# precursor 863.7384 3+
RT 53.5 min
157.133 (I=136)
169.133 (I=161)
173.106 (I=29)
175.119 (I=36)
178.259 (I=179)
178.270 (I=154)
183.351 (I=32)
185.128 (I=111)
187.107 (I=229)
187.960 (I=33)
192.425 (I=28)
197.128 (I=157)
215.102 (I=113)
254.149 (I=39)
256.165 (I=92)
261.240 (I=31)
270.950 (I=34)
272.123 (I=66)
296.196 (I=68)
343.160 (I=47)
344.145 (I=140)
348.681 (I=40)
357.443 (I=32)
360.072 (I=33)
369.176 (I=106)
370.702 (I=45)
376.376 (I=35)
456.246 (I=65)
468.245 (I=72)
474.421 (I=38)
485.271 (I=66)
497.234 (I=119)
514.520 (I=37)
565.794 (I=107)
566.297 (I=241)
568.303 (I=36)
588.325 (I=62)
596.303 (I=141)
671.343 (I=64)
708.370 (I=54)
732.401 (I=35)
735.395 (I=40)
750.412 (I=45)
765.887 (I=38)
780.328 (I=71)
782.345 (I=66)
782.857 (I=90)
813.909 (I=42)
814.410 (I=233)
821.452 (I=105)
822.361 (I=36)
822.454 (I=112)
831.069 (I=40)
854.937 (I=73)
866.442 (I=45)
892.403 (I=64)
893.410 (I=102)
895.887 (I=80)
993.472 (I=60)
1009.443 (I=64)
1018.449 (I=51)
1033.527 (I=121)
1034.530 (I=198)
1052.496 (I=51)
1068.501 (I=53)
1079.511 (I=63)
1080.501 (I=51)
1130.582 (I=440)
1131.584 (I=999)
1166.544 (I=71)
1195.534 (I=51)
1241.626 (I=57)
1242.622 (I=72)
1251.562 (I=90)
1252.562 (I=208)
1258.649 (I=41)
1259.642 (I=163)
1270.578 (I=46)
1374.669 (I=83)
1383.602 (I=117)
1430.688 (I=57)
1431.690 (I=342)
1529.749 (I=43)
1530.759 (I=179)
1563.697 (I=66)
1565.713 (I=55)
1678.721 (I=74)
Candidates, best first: {"ALAAEVEVQDGPNENGEMFMRPGK": 0.90}
Mods: none | Calculated monoisotopic mass: 2588.1999 Da | Mass error: -2.5 ppm | Explained intensity: 14% | Backbone bonds with an ion: 10 of 23 | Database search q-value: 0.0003 | Protein match: Cytochrome c1, heme protein, mitochondrial (CYC1, A0A8I5NVF4) | Location: 147-170 | Neutral mass: 2588.193 Da | Residues whose order the peaks leave open: A1-L2, A4-E5, V6-Q9, G11-E14, G16-E17, M20-K24
Peak labels:
y2-17	187.107
a2	157.133
b2	185.128
b3	256.165
y15	1678.721
y10	1166.544
y14^2	782.345
y14	1563.697
b5	456.246
y18-17^2	1009.443
y5	588.325
y9	1052.496
y7	866.442
y6	735.395
Apparently also in the isolation window: VPVGDQPPDIEYQIR, 2+, precursor 863.44. Ions: y1 175.119, b2 197.128, b3 296.196, b5 468.245, b6 596.303, y5 708.370, y6 821.452, y8 1033.527, y9 1130.582, y12 1430.688, y13 1529.749

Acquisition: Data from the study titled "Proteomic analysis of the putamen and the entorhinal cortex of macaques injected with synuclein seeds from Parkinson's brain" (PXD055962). Protease for the digest: trypsin. Recorded with HCD fragmentation (instrument: Orbitrap Fusion Lumos).